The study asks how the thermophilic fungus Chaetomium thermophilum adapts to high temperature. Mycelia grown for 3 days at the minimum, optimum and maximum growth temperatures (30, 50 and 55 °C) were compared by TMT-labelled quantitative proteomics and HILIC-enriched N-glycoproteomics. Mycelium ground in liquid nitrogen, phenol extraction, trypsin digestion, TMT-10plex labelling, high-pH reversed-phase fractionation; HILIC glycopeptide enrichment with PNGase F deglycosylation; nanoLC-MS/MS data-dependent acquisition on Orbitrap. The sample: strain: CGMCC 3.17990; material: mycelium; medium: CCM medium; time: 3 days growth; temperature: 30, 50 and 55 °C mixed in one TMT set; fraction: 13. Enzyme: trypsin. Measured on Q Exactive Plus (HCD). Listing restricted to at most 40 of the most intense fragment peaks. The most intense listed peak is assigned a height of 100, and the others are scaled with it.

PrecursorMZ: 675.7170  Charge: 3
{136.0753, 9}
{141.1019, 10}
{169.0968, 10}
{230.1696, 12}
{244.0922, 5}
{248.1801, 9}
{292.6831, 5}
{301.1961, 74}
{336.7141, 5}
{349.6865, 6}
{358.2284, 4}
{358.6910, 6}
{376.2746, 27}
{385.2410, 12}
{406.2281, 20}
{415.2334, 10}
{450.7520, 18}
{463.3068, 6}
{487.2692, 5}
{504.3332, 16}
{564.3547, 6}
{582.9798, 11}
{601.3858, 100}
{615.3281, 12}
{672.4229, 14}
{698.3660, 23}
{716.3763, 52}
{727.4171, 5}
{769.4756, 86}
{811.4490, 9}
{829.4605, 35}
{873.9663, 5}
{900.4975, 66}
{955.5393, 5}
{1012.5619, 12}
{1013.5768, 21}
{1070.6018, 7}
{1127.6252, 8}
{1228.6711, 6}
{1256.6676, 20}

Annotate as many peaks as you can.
{"376.2746": "y1", "504.3332": "y2", "601.3858": "y3", "301.1961": "y3++", "672.4229": "y4", "336.7141": "y4++", "769.4756": "y5", "385.2410": "y5++", "955.5393": "y7", "1012.5619": "y8", "358.2284": "b1", "487.2692": "b2", "615.3281": "b4", "716.3763": "b5", "829.4605": "b6", "900.4975": "b7", "1013.5768": "b8", "1070.6018": "b9", "1127.6252": "b10", "1256.6676": "b11", "292.6831": "y3-NH3++", "698.3660": "b5-H2O", "811.4490": "b6-H2O", "1228.6711": "a11", "141.1019": "internal PA-CO", "169.0968": "internal PA", "244.0922": "internal GGE", "230.1696": "cleaved tag"}

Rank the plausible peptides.
  (tmt)-QEGATIALGGEPAPQK(tmt)	0.99